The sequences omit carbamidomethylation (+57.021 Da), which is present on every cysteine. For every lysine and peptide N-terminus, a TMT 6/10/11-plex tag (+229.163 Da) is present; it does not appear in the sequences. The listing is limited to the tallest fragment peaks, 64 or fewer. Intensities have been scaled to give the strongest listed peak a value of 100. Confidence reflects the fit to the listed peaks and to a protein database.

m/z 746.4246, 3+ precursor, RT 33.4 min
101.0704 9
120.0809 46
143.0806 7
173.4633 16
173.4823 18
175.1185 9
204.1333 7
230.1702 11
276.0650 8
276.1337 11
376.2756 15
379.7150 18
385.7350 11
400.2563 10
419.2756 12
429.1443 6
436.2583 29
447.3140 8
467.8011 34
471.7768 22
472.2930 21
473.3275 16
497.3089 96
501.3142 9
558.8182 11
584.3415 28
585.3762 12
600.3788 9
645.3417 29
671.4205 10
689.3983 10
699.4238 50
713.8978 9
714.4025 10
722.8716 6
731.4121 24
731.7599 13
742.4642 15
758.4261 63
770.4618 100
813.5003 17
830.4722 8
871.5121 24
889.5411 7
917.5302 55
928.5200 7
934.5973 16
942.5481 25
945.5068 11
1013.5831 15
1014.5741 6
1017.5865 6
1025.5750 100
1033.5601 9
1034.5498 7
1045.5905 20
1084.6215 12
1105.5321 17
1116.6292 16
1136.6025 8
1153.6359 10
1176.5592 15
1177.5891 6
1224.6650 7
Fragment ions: y1 at 175.12 | y5 at 501.31 | y6 at 600.38 | y7 at 671.42 | y8 at 742.46 | y9 at 813.50 | y10 at 928.52 | y11 at 1025.58 | y12 at 1153.64 | y13 at 1224.67 | b4 at 645.34 | b5 at 758.43 | b6 at 871.51 | b7 at 942.55 | b8 at 1013.58 | b9 at 1084.62 | y12-NH3 at 1136.60 | y16-H2O^2 at 731.41 | imm Q at 101.07 | whole tag at 230.17
Leading candidate: SQAELLAAAQPDAAAVAAALR
Confidence: 90%
Elemental formula: C94[13C]4H166N27[15N]O31
Monoisotopic mass: 2236.2378 Da
Bond coverage: 14 of 20
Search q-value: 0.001
Protein match: Bifunctional lysine-specific demethylase and histidyl-hydroxylase (CHLRE_07g356600v5, A0A2K3DLP9)
Location: 360-380
Species: Chlamydomonas reinhardtii
Observed mass: 2236.252 Da
Stretches of unproven order: S1-E4, A17-L20

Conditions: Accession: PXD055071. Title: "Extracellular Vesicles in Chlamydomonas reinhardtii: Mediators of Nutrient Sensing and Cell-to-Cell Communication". Sampled organism(s): Chlamydomonas reinhardtii. Experimental condition: material: extracellular vesicles from culture medium. The proteins underwent trypsin digestion. Spectra were recorded on Orbitrap Fusion using HCD fragmentation.